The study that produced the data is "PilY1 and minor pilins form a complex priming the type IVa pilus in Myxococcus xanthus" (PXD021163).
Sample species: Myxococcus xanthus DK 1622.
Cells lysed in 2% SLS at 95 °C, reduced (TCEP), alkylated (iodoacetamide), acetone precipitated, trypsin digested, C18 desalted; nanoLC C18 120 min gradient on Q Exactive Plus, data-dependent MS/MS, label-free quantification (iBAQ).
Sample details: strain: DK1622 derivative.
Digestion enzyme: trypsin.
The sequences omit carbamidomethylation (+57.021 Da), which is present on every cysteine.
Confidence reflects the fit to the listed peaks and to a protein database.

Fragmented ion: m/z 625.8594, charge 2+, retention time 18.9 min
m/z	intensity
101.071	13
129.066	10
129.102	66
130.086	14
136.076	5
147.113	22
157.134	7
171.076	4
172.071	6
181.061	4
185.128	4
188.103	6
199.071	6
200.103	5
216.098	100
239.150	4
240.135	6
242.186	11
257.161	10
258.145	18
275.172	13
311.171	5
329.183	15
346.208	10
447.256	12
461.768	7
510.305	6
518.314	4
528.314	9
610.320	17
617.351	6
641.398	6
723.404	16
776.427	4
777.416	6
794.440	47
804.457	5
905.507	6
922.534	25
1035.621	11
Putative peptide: TNLKALYTAQK
P(correct): 99%
Modifications: none
Monoisotopic mass: 1249.7030 Da
Mass error: +1.0 ppm
Explained intensity: 94%
Bonds covered: 9 of 10
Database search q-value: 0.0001
Protein's organism: Myxococcus xanthus
Fragment matches: y1 at 147.113 | y2 at 275.172 | y3 at 346.208 | y4 at 447.256 | y5 at 610.320 | y6 at 723.404 | y7 at 794.440 | y8 at 922.534 | y8++ at 461.768 | y9 at 1035.621 | y9++ at 518.314 | b2 at 216.098 | b3 at 329.183 | b5 at 528.314 | b6 at 641.398 | b7 at 804.457 | b8 at 905.507 | y1-H2O at 129.102 | y1-NH3 at 130.086 | y2-H2O at 257.161 | y2-NH3 at 258.145 | y7-H2O at 776.427 | y7-NH3 at 777.416 | b2-NH3 at 199.071 | b3-H2O at 311.171 | b5-H2O at 510.305 | a2 at 188.103 | parent-NH3++ at 617.351 | AL-CO internal at 157.134 | AL internal at 185.128 | AQ internal at 200.103 | LK internal at 242.186 | Q immonium at 101.071 | Y immonium at 136.076